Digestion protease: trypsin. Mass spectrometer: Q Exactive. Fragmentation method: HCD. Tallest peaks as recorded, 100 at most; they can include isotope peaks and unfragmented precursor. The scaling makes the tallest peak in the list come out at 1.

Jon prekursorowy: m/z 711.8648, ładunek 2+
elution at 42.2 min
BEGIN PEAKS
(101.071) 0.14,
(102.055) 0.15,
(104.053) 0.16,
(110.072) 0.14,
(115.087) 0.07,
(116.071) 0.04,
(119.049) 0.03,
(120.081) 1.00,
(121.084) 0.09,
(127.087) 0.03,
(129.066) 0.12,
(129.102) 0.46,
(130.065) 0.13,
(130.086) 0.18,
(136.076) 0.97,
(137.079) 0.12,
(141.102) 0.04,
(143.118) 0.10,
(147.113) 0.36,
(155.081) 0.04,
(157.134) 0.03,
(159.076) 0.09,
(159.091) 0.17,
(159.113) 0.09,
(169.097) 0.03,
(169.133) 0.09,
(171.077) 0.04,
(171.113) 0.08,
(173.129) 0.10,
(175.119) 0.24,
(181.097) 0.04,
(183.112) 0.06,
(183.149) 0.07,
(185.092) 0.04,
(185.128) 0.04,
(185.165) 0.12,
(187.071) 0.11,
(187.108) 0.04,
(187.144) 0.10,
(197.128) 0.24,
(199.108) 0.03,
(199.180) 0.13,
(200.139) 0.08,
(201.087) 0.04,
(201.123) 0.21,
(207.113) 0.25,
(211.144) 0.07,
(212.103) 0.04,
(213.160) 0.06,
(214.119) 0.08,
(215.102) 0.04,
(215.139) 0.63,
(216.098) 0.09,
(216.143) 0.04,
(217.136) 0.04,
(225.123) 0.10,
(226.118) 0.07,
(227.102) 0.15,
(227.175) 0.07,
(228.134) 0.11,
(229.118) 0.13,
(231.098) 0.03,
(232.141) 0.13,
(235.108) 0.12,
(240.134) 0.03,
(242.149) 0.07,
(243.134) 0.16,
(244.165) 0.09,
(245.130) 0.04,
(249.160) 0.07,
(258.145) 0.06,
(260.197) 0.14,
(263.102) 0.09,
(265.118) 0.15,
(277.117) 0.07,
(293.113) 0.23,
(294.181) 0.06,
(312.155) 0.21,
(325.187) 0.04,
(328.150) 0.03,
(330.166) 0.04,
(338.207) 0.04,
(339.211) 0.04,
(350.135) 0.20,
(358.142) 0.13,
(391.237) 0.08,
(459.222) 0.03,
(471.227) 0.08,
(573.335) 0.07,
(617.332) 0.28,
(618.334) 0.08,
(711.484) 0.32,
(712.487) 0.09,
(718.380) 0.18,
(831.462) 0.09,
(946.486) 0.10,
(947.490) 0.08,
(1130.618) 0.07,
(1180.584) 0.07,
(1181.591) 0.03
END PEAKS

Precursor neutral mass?
Neutral mass = 2 × (m/z − 1.00728) = 1421.715 Da.

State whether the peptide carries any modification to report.
No modification to report.

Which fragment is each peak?
* 120.081 = imm(F)
* 215.139 = a2
* 129.102 = y1-H2O
* 147.113 = y1
* 617.332 = y5
* 312.155 = b3-H2O
* 350.135 = SFD internal
* 130.086 = y1-NH3
* 718.380 = y6
* 104.053 = imm(M)
* 243.134 = b2
* 102.055 = a1
* 260.197 = y2
* 358.142 = PEM internal
* 225.123 = b2-H2O
* 946.486 = y8
* 831.462 = y7
* 121.084 = imm(F) isotope
* 391.237 = y3
* 471.227 = PEML internal
* 618.334 = y5 isotope
* 947.490 = y8 isotope
* 1180.584 = y10
* 330.166 = b3
* 216.143 = a2 isotope
* 1181.591 = y10 isotope
* 459.222 = b4-H2O
* 328.150 = TPE internal

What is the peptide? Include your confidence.
EISFDITPEMLK, near certain

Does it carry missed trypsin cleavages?
There are none.